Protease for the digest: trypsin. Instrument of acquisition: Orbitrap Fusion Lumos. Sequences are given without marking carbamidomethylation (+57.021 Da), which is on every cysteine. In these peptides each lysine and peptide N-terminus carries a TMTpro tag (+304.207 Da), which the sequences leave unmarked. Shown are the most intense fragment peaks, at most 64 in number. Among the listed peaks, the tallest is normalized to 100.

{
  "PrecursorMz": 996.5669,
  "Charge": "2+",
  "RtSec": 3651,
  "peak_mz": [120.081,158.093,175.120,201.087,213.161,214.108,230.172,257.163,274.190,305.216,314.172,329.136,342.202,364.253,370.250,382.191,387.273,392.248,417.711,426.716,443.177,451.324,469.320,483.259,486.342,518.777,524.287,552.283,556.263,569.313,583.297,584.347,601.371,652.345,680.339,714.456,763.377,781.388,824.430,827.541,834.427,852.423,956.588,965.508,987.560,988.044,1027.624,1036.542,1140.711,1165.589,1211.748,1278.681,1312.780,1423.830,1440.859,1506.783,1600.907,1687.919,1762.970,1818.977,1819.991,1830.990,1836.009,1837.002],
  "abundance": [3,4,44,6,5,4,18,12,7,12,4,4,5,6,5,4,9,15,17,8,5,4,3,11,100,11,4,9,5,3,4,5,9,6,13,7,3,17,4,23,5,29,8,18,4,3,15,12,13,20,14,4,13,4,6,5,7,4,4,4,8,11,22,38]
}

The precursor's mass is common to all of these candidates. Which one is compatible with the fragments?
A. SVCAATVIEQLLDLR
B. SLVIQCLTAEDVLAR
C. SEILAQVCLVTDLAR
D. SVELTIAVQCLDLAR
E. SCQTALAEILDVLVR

The answer is E, SCQTALAEILDVLVR. Matched b and y ions by option: 2 for A, 3 for B, 2 for C, 2 for D and 23 for E.

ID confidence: 0.99
Identified fragments:
158.093 y1-NH3
175.120 y1
201.087 int. AE
213.161 int. VL
257.163 y2-NH3
274.190 y2
305.216 intact tag
314.172 int. LAE
342.202 int. ILD
364.253 a1
370.250 y3-NH3
387.273 y3
392.248 b1
469.320 y4-NH3
486.342 y4
524.287 a2
552.283 b2
584.347 y5-NH3
601.371 y5
652.345 a3
680.339 b3
714.456 y6
763.377 b4-H2O
781.388 b4
824.430 a5
827.541 y7
834.427 b5-H2O
852.423 b5
956.588 y8
965.508 b6
987.560 parent-H2O++
988.044 parent-NH3++
1027.624 y9
1036.542 b7
1140.711 y10
1165.589 b8
1211.748 y11
1278.681 b9
1312.780 y12
1423.830 y13-NH3
1440.859 y13
1506.783 b11